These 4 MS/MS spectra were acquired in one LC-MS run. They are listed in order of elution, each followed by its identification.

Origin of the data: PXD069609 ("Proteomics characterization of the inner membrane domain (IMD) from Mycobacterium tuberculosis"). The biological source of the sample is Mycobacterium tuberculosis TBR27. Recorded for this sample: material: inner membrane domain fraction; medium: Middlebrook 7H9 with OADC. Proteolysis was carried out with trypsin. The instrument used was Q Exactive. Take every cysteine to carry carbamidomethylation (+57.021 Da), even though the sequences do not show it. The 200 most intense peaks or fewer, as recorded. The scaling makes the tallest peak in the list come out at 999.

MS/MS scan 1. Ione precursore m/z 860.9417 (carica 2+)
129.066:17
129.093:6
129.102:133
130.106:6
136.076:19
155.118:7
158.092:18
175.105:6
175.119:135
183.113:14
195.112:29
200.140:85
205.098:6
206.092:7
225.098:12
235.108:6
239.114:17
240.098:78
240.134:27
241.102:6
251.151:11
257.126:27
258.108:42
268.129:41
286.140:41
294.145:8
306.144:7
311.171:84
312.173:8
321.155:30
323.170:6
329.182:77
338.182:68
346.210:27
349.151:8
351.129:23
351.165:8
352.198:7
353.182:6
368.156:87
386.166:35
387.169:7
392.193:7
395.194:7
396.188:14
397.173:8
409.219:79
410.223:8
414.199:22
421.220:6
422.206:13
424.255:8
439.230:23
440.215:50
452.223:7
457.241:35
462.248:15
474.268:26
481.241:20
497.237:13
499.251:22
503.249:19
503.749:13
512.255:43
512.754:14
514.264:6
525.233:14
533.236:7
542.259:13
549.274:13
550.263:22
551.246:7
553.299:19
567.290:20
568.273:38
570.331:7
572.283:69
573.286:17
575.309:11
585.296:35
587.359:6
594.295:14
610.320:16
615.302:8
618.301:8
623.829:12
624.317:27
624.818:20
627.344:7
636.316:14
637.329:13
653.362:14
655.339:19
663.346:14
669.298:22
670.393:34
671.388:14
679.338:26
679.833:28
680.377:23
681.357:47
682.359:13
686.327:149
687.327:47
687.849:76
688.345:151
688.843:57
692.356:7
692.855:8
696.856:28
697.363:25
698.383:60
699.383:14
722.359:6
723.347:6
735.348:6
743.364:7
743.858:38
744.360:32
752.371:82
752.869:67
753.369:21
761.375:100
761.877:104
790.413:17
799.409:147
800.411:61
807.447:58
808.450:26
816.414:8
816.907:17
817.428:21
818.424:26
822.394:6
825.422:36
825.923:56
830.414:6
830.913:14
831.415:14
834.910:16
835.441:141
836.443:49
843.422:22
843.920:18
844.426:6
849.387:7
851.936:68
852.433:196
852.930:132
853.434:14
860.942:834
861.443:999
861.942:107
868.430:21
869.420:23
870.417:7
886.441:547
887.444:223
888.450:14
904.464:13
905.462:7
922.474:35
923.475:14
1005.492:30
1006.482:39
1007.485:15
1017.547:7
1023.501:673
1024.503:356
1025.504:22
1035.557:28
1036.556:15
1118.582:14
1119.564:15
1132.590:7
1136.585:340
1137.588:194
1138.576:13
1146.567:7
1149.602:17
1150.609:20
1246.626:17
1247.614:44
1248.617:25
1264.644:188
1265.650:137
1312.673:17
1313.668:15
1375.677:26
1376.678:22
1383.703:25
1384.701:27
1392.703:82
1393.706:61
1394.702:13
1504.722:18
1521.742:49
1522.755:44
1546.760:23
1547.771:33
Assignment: AKEQQLHSLNYAYR (99%)
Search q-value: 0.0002
Precursor neutral mass: 1719.869 Da
Residues whose order the peaks leave open: none
Matched peaks:
prec^2+ iso1	861.443
prec^2+	860.942
y8	1023.501
y7	886.441
y8 iso1	1024.503
y9	1136.585
y7 iso1	887.444
prec-NH3^2+	852.433
y9 iso1	1137.588
y10	1264.644
y11-NH3^2+	688.345
y5	686.327
y6	799.409
b7	835.441
y10 iso1	1265.650
y1	175.119
prec-NH3^2+ iso1	852.930
prec^2+ iso2	861.942
y12^2+ iso1	761.877
y12^2+	761.375
internal EQQ-H2O	368.156
b2	200.140
b3-H2O	311.171
y12-H2O^2+	752.371
y11	1392.703
y3	409.219
internal EQ-H2O	240.098
b3	329.182
y11-H2O^2+	687.849
y4	572.283
y2	338.182
prec-H2O^2+	851.936
y12-H2O^2+ iso1	752.869
y11 iso1	1393.706
y6 iso1	800.411
b6	698.383
a7	807.447
y11-NH3^2+ iso1	688.843
y13^2+ iso1	825.923
b4-NH3	440.215
y12	1521.742
b7 iso1	836.443
y5 iso1	687.327
b6-NH3	681.357
y12 iso1	1522.755
y10-NH3	1247.614
y8^2+	512.255
internal EQ	258.108
y8-NH3	1006.482
b5-NH3	568.273
y13^2+	825.422
b4	457.241
internal EQQ	386.166
b8	922.474
b5	585.296
a6	670.393
b13 iso1	1547.771
y2-NH3	321.155
y8-H2O	1005.492
b9	1035.557
y11^2+	696.856
internal QQ	257.126
b12 iso1	1384.701
y10-NH3^2+	624.317
y11-NH3	1375.677
a7 iso1	808.450
b7-NH3	818.424
b12	1383.703
y11^2+ iso1	697.363
y10-NH3 iso1	1248.617
b13	1546.760
b6-H2O	680.377
y7-NH3	869.420
b4-H2O	439.230
y8 iso2	1025.504
y5-NH3	669.298
internal EQQL	499.251
y11-NH3 iso1	1376.678
y12-H2O^2+ iso2	753.369
b7-H2O	817.428
y7-H2O	868.430
b5-H2O	567.290
b10 iso1	1150.609
y10-NH3^2+ iso1	624.818
y8-H2O^2+	503.249
imm. Y	136.076
y1-NH3	158.092
y12-NH3	1504.722
b10	1149.602
y10-H2O	1246.626
y4 iso1	573.286
b11	1312.673
y13-NH3^2+	816.907
y9-NH3	1119.564
b11 iso1	1313.668
b9 iso1	1036.556
y8-NH3 iso1	1007.485
y8^2+ iso1	512.754
b8 iso1	923.475
y7 iso2	888.450
y9-H2O	1118.582
b2-NH3	183.113
a6 iso1	671.388
b6 iso1	699.383
prec-NH3^2+ iso2	853.434
b6-NH3 iso1	682.359
y9 iso2	1138.576
b8-H2O	904.464
y8-H2O^2+ iso1	503.749
y11 iso2	1394.702
internal HS	225.098
b10^2+	575.309
internal LH	251.151
b3-H2O iso1	312.173
y13-H2O^2+	816.414
b12^2+ iso1	692.855
internal NYA	349.151
y3 iso1	410.223
b8-H2O iso1	905.462
y7-NH3 iso1	870.417
b12^2+	692.356
y3-NH3	392.193
internal EQQ iso1	387.169
internal HSLN	452.223
b9-H2O	1017.547
internal YA	235.108
internal KEQQ	514.264
internal EQ-H2O iso1	241.102

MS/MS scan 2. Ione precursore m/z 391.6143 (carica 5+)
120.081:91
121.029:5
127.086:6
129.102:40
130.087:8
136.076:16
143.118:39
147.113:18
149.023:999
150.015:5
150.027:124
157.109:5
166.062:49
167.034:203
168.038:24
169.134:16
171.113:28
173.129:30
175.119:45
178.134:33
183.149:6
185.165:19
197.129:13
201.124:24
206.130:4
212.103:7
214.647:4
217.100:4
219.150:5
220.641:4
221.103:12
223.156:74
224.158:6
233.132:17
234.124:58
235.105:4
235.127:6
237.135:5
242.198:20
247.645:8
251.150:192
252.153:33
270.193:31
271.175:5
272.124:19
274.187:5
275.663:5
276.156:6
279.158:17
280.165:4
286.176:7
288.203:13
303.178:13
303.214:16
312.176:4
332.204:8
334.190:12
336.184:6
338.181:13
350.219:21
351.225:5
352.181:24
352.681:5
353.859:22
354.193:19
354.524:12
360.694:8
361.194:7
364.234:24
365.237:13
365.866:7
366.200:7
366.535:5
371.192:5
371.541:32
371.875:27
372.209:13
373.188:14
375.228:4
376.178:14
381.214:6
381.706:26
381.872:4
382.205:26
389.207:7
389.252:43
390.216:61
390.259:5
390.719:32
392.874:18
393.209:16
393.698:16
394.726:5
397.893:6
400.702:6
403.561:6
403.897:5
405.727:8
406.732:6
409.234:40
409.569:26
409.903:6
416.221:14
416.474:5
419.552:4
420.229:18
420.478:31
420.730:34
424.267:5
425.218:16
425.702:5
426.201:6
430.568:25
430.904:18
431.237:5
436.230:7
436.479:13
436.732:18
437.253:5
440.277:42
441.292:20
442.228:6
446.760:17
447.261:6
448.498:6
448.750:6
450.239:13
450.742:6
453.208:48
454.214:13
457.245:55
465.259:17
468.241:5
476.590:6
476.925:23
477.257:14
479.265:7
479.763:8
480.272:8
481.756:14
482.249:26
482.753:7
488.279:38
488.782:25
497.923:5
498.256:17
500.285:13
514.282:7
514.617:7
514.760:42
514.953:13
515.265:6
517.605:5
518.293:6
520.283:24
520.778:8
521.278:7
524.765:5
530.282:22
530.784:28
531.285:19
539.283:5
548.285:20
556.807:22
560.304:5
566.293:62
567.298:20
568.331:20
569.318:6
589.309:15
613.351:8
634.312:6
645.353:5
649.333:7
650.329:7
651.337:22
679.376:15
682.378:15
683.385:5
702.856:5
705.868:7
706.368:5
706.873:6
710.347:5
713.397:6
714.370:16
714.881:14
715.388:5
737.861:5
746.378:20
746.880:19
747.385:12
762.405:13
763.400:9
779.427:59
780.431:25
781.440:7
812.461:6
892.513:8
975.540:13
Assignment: VLHISDLHM[Oxidation]LPNQHRK (90%)
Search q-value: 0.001
Precursor neutral mass: 1953.035 Da
Residues whose order the peaks leave open: V1-H3, L7-H8
Matched peaks:
y6	779.427
y3	440.277
y1-H2O	129.102
y8-CH4SO^2+	488.279
y6-NH3^2+	381.706
y8-CH4SO^2+ iso1	488.782
y6 iso1	780.431
y10^3+	430.568
y8^2+	520.283
b3	350.219
y4	568.331
y12^2+	746.378
a2	185.165
y12^2+ iso1	746.880
y1	147.113
y10^3+ iso1	430.904
y7^2+	446.760
y2	303.214
y12-CH4SO^2+	714.370
y5	682.378
y12-CH4SO^2+ iso1	714.881
y6-NH3	762.405
y8-CH4SO	975.540
y12^2+ iso2	747.385
y6-NH3 iso1	763.400
y10-CH4SO^2+	613.351
y7	892.513
y8^2+ iso1	520.778
y1-NH3	130.087
y8^2+ iso2	521.278
y6 iso2	781.440
y7^2+ iso1	447.261
y4-NH3^2+	276.156
y10^2+	645.353
y12^3+	497.923
y12-CH4SO^2+ iso2	715.388
y5 iso1	683.385
y12-NH3^2+	737.861
y10^3+ iso2	431.237
y11^2+	702.856
b3 iso1	351.225
y3^2+	220.641

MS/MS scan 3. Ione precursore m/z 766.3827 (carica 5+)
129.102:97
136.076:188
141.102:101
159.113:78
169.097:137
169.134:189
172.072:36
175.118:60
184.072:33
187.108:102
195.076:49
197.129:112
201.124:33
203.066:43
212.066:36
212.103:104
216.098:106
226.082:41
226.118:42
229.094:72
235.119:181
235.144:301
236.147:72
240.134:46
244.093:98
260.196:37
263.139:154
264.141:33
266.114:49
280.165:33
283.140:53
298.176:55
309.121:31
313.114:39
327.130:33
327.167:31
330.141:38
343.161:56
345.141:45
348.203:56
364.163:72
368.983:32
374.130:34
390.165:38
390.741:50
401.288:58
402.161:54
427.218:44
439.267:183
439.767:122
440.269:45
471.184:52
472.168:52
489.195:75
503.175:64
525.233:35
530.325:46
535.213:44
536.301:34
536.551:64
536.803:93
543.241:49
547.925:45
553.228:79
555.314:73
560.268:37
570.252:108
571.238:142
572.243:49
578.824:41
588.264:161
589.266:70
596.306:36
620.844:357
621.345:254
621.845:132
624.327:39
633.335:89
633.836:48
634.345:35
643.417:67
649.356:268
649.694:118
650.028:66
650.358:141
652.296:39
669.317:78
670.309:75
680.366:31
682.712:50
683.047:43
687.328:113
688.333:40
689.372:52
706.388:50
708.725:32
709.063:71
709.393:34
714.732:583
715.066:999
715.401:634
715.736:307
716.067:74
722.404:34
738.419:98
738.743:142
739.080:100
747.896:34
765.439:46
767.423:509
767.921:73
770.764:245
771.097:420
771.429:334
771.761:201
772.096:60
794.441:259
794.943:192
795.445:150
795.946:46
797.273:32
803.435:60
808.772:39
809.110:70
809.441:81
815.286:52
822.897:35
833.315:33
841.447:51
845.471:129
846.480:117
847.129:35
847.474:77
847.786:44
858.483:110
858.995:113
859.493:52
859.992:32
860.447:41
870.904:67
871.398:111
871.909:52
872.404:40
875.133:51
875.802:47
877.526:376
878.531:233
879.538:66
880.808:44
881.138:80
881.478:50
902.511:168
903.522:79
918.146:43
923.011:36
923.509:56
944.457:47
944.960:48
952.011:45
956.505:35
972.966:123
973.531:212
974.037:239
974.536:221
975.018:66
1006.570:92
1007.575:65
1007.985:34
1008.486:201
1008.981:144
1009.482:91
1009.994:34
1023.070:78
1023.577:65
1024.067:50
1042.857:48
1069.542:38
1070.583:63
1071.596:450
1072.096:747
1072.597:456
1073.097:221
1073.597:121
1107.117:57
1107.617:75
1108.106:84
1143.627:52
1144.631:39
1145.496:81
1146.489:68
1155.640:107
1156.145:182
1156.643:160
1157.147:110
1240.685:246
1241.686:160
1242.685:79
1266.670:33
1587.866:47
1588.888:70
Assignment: VSGTNEVSDGNETNNPAPVTEKPLHPHEPHIEILR (99%)
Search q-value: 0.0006
Precursor neutral mass: 3826.877 Da
Residues whose order the peaks leave open: V1-S2, G3-E6, S8-N14, P23-L24
Matched peaks:
y18^3+ iso1	715.066
y18^2+ iso1	1072.096
y18^3+ iso2	715.401
y18^3+	714.732
y18^2+ iso2	1072.597
y18^2+	1071.596
y20^3+ iso1	771.097
y7	877.526
y10^2+	620.844
y20^3+ iso2	771.429
y18^3+ iso3	715.736
y16^3+	649.356
y13^2+	794.441
y10^2+ iso1	621.345
y10	1240.685
y20^3+	770.764
y16^2+ iso1	974.037
y7 iso1	878.531
y16^2+ iso2	974.536
y18^2+ iso3	1073.097
y16^2+	973.531
y20^3+ iso3	771.761
y13^2+ iso1	794.943
internal PV-CO	169.134
y7^2+	439.267
y20^2+ iso1	1156.145
internal HP	235.119
b6	588.264
y20^2+ iso2	1156.643
y10 iso1	1241.686
y13^2+ iso2	795.445
y19^3+ iso1	738.743
b6-NH3	571.238
y16^3+ iso3	650.358
b2-H2O	169.097
y10^2+ iso2	621.845
y7^2+ iso1	439.767
y16^3+ iso1	649.694
b7	687.328
y14^2+ iso1	858.995
internal PV	197.129
y14^2+	858.483
y20^2+ iso3	1157.147
b6-H2O	570.252
y20^2+	1155.640
internal TN	216.098
internal NP	212.103
b2	187.108
y19^3+ iso2	739.080
internal NE	244.093
y19^3+	738.419
y8	1006.570
y19^2+ iso2	1108.106
y21^3+ iso2	809.441
y10 iso2	1242.685
a2	159.113
y17^2+	1023.070
b7-H2O	669.317
b7-NH3	670.309
y19^2+ iso1	1107.617
internal PVTEK	555.314
internal PHE	364.163
internal NN	229.094
y21^3+ iso1	809.110
y13 iso1	1588.888
b6 iso1	589.266
y5	643.417
y16^3+ iso2	650.028
y7 iso2	879.538
y17^2+ iso1	1023.577
y8 iso1	1007.575
y1	175.118
y3	401.288
y19^2+	1107.117
internal NEV	343.161
internal PLH	348.203
y15^2+ iso1	923.509
internal PVT	298.176
internal GTNE	402.161
internal NPA	283.140
y9	1143.627
y14^2+ iso2	859.493
y11^2+	689.372
y6^2+	390.741
y17^2+ iso2	1024.067
b6-NH3 iso1	572.243
y13	1587.866
y13^2+ iso3	795.946
y4	530.325
y7^2+ iso2	440.269
internal TNE	345.141
internal PVTE	427.218
internal SD	203.066
b3-H2O	226.118
internal NE-H2O	226.082
b7 iso1	688.333
y9 iso1	1144.631
y21^3+	808.772
internal TNN	330.141
a6	560.268
internal GN	172.072
y15^2+	923.011
internal SDGN	374.130
internal PVT-H2O	280.165
internal TNE-H2O	327.130
internal VT	201.124
y14^2+ iso3	859.992
b4-H2O	327.167
y11-H2O^2+	680.366

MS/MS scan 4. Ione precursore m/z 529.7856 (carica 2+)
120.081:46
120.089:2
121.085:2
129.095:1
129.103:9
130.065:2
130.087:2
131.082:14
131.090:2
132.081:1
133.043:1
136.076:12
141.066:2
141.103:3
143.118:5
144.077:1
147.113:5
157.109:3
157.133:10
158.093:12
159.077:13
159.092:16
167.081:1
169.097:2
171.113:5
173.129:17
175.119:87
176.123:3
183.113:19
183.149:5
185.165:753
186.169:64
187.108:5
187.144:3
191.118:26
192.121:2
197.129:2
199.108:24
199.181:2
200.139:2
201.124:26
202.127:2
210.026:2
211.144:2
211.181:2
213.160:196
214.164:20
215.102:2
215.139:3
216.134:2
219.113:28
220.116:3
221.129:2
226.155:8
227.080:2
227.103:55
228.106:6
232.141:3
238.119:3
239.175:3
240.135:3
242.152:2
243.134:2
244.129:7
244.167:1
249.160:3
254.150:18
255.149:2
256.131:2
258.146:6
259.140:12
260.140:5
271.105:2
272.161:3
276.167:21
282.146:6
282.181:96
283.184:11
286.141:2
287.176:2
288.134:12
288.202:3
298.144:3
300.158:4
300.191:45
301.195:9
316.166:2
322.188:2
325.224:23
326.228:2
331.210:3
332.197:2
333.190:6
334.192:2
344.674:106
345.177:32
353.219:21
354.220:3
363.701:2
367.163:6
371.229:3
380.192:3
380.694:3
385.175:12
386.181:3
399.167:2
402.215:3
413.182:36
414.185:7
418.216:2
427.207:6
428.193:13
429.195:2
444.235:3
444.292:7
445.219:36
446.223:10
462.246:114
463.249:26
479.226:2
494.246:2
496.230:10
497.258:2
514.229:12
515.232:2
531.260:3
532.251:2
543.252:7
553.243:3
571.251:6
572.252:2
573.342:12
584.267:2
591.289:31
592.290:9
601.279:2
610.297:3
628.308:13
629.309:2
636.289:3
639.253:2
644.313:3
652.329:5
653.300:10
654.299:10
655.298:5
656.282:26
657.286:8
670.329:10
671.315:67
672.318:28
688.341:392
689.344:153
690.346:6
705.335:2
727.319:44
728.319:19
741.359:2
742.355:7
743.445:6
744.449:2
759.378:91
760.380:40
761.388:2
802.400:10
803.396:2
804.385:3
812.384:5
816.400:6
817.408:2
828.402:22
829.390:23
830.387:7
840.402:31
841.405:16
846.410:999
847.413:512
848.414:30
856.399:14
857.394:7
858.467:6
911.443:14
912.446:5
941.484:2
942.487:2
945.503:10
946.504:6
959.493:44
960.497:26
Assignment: VISAPEWTR (99%)
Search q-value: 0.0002
Precursor neutral mass: 1057.557 Da
Residues whose order the peaks leave open: none
Matched peaks:
y7	846.410
a2	185.165
y7 iso1	847.413
y5	688.341
b2	213.160
y5 iso1	689.344
y3	462.246
y5^2+	344.674
b3-H2O	282.181
y6	759.378
y1	175.119
y5-NH3	671.315
a2 iso1	186.169
internal PE	227.103
b3	300.191
y8	959.493
y6 iso1	760.380
internal PEW	413.182
y3-NH3	445.219
y5^2+ iso1	345.177
y4	591.289
y7 iso2	848.414
y5-NH3 iso1	672.318
y3 iso1	463.249
internal IS	201.124
y8 iso1	960.497
internal PE-CO	199.108
y7-NH3	829.390
y7-H2O	828.402
y2	276.167
b4-H2O	353.219
b2 iso1	214.164
internal IS-H2O	183.113
internal ISA-H2O	254.150
internal IS-CO	173.129
imm. W	159.092
internal SA-CO	131.082
internal SA	159.077
internal SAPE	385.175
y2-NH3	259.140
internal WT	288.134
internal PEWT	514.229
y1-NH3	158.093
b3-H2O iso1	283.184
y3-NH3 iso1	446.223
y5-H2O	670.329
b3 iso1	301.195
y4 iso1	592.290
internal PEW iso1	414.185
y6-NH3	742.355
y7-NH3 iso1	830.387
internal PE iso1	228.106
y5 iso2	690.346
internal WT-CO	260.140
internal ISA	272.161
internal APE	298.144
y1 iso1	176.123
y6^2+	380.192
b4	371.229
y1-H2O	157.109
internal AP-CO	141.103
y6^2+ iso1	380.694
y3-H2O	444.235
internal SAP-H2O	238.119
b4-H2O iso1	354.220
internal SAPE iso1	386.181
internal SAP	256.131
internal PEWT iso1	515.232
y8-H2O	941.484
y8-H2O iso1	942.487
internal ISA-H2O iso1	255.149
y6 iso2	761.388
internal SA-H2O	141.066
internal IS iso1	202.127
internal AP	169.097